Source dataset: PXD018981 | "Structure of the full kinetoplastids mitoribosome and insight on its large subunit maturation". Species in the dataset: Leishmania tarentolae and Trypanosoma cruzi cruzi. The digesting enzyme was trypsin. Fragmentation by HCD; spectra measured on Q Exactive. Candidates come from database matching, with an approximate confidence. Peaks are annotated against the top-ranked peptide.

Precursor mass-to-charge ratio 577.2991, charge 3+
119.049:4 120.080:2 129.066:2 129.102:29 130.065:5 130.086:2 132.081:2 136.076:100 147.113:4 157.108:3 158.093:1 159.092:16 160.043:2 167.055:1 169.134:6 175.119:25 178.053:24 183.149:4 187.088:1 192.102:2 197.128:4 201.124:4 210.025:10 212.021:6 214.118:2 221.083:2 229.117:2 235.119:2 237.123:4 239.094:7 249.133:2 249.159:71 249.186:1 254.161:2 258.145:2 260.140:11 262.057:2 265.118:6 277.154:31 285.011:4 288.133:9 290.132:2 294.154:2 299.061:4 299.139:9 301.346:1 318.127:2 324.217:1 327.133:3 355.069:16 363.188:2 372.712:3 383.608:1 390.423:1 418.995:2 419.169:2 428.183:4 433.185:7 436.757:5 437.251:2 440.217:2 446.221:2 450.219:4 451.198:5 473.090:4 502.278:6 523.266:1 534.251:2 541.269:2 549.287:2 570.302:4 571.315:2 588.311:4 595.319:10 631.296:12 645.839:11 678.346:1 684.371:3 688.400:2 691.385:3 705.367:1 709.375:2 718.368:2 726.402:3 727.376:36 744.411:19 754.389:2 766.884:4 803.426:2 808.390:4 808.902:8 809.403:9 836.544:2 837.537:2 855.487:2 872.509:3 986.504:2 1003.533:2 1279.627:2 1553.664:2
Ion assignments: 175.12 y1+ +R; 744.41 y7+; 372.71 y7++; 872.51 y8+ +K; 436.76 y8++; 1003.53 y9+ +M; 502.28 y9++; 595.32 y10++ +W; 645.84 y11++ +T; 727.38 y12++ +Y; 808.90 y13++ +Y; 277.15 b2+ +IY; 440.22 b3+ +Y; 541.27 b4+ +T; 157.11 y1-H2O+; 158.09 y1-NH3+; 726.40 y7-H2O+; 855.49 y8-NH3+; 986.50 y9-NH3+; 718.37 y12-H2O++; 249.16 a2+; 237.12 int. YT-CO; 260.14 int. MK; 265.12 int. YT; 288.13 int. TW; 290.13 int. WM-CO; 299.14 int. YY-CO; 318.13 int. WM; 327.13 int. YY; 428.18 int. YYT; 433.19 int. YTW-H2O; 446.22 int. WMK; 451.20 int. YTW; 570.30 int. PGSATR; 136.08 Imm-Y; 159.09 Imm-W; 809.40 y13++ isotope
Possible sequences:
1) IYYTWMKPGSATRR [0.99]
Mods: none; Chemical formula: C79H120N22O20S; Monoisotopic mass: 1728.8770 Da; Error: -0.9 ppm; Share of listed intensity explained: 65%; From protein: Uncharacterized protein (LtaPh_3618400, A0A640KW77)